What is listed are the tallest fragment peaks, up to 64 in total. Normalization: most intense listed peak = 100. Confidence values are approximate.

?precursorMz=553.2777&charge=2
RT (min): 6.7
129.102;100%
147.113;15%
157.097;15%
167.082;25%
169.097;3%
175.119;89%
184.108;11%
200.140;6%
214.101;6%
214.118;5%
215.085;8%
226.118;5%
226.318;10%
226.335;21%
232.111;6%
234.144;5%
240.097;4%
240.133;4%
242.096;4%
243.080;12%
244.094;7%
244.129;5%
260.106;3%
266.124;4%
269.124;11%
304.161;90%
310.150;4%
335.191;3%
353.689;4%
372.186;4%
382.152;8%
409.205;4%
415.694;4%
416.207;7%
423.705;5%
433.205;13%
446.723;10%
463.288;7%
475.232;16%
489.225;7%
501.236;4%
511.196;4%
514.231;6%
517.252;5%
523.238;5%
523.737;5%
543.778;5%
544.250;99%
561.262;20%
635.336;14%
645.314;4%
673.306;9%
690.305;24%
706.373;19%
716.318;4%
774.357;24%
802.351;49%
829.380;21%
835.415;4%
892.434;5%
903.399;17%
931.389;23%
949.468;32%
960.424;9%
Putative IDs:
- GVGGEAGDKTSK (firm)
Modifications: none
Mass error: -0.2 ppm
Bond coverage: 9 of 11
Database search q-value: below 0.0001
Protein match: C2 calcium-dependent domain containing 4C (C2cd4c, A0ABK0LDH7)
Residues: 23-34
Precursor neutral mass: 1104.541 Da
Annotated peaks:
129.102;100% <a2>
147.113;15% <y1>
157.097;15% <b2>
167.082;25% <?>
169.097;3% <?>
175.119;89% <?>
184.108;11% <?>
200.140;6% <?>
214.101;6% <?>
214.118;5% <b3>
215.085;8% <?>
226.118;5% <?>
226.318;10% <?>
226.335;21% <?>
232.111;6% <?>
234.144;5% <y2>
240.097;4% <?>
240.133;4% <?>
242.096;4% <?>
243.080;12% <?>
244.094;7% <int(GGE)>
244.129;5% <?>
260.106;3% <?>
266.124;4% <?>
269.124;11% <?>
304.161;90% <?>
310.150;4% <?>
335.191;3% <y3>
353.689;4% <y7 2+>
372.186;4% <int(AGDK)>
382.152;8% <?>
409.205;4% <y8-H2O 2+>
415.694;4% <?>
416.207;7% <?>
423.705;5% <?>
433.205;13% <?>
446.723;10% <y9 2+>
463.288;7% <y4>
475.232;16% <y10 2+>
489.225;7% <?>
501.236;4% <?>
511.196;4% <?>
514.231;6% <?>
517.252;5% <?>
523.238;5% <?>
523.737;5% <?>
543.778;5% <?>
544.250;99% <?>
561.262;20% <?>
635.336;14% <y6>
645.314;4% <?>
673.306;9% <?>
690.305;24% <?>
706.373;19% <y7>
716.318;4% <?>
774.357;24% <?>
802.351;49% <?>
829.380;21% <?>
835.415;4% <y8>
892.434;5% <y9>
903.399;17% <?>
931.389;23% <?>
949.468;32% <?>
960.424;9% <?>
Probably mixed in: QMREQEER, charge 2, m/z 553.26; its peaks: y1 175.119, b2 260.106, y2 304.161, b3 416.207, y3 433.205, y4 561.262, b5 673.306, y5 690.305, b6 802.351, b7 931.389

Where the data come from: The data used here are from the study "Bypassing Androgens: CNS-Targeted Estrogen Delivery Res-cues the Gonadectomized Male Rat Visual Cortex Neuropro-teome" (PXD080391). Derived from Rattus norvegicus. Conditions of this sample: strain: Brown Norway; material: visual cortex. Proteolysis was carried out with trypsin. Acquisition instrument: Orbitrap Exploris 480.